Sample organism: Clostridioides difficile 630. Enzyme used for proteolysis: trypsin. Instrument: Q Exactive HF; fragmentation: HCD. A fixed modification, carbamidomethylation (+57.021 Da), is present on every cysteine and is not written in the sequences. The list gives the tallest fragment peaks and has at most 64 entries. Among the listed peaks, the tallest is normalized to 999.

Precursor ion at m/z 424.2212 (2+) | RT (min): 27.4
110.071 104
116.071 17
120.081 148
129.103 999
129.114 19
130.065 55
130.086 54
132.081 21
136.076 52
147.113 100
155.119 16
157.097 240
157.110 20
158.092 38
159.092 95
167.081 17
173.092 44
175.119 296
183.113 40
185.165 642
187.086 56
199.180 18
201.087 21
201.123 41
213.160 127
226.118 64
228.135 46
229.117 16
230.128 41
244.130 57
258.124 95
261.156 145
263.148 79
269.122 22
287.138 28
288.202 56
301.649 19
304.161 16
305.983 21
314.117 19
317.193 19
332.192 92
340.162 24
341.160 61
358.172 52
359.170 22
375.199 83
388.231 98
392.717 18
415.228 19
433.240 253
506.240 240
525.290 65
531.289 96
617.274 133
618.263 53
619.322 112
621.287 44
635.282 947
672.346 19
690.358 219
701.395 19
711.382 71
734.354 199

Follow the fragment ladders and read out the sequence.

The precursor at m/z 424.2212 with charge 2+ has a neutral mass of 846.428 Da.

Start at 19.018 (water plus a proton) and follow the y series from the C-terminus:
y1 175.119: +156.101 = R
y2 304.161: +129.042 = E
y3 375.199: +71.038 = A
y4 506.240: +131.041 = M
y5 635.282: +129.042 = E
y6 734.354: +99.072 = V
Remaining mass between the last y ion and MH+: 113.08 = L/I

The matched peptide is LVEMAER, calculated mass 846.427 Da. The masses do not tell L from I, so that choice is not read from the ladders.

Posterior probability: 0.99
Fragment annotation: 635.282 y5 | 185.165 a2 | 175.119 y1 | 506.240 y4 | 734.354 y6 | 617.274 y5-H2O | 213.160 b2 | 375.199 y3 | 358.172 y3-NH3 | 173.092 int AE-CO | 201.123 int VE-CO | 158.092 y1-NH3 | 287.138 y2-NH3 | 359.170 y6-NH3(2+) | 201.087 int AE | 157.110 y1-H2O | 129.114 imm. R | 229.117 int VE | 304.161 y2